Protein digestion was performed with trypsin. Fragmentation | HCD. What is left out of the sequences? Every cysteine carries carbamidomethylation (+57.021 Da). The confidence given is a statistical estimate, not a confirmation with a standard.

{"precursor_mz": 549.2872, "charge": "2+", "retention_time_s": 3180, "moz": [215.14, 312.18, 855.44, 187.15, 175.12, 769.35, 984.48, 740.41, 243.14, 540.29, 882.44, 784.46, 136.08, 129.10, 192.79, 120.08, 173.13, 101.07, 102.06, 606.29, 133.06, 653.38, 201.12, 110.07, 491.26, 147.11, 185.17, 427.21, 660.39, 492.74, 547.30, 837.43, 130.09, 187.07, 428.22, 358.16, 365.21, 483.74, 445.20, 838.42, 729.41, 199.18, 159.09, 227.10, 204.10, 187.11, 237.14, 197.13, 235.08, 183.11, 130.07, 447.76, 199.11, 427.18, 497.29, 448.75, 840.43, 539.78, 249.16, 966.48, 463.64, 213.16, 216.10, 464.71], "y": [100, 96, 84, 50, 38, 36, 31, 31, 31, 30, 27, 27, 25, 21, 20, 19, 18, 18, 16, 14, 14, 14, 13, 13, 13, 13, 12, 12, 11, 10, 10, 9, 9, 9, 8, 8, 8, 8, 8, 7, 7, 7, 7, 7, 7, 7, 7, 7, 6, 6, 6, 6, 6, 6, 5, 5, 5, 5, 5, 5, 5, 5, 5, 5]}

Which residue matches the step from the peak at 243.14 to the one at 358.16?
The residue mass of asparagine (N) with deamidation is 115.03, which matches the gap of 115.02.

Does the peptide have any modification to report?
Yes, it has deamidation on N3.

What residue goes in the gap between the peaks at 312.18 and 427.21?
The observed gap, 115.03, agrees with the residue mass of aspartate (D), 115.03.

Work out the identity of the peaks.
175.12 y1 +R | 312.18 y2 +H | 427.21 y3 +D | 540.29 y4 +L | 653.38 y5 +L | 740.41 y6 +S | 855.44 y7 +N[+0.9840] | 428.22 y7^2+ | 984.48 y8 +E | 492.74 y8^2+ | 243.14 b2 +LE | 358.16 b3 +N[+0.9840] | 445.20 b4 +S | 837.43 y7-H2O | 838.42 y7-NH3 | 966.48 y8-H2O | 483.74 y8-H2O^2+ | 427.18 b4-H2O | 215.14 a2 | 173.13 internal SL-CO | 183.11 internal SL-H2O | 201.12 internal SL | 102.06 imm E | 110.07 imm H

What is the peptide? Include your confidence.
1. LEN[+0.9840]SLLDHR [very strong]

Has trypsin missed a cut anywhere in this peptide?
None.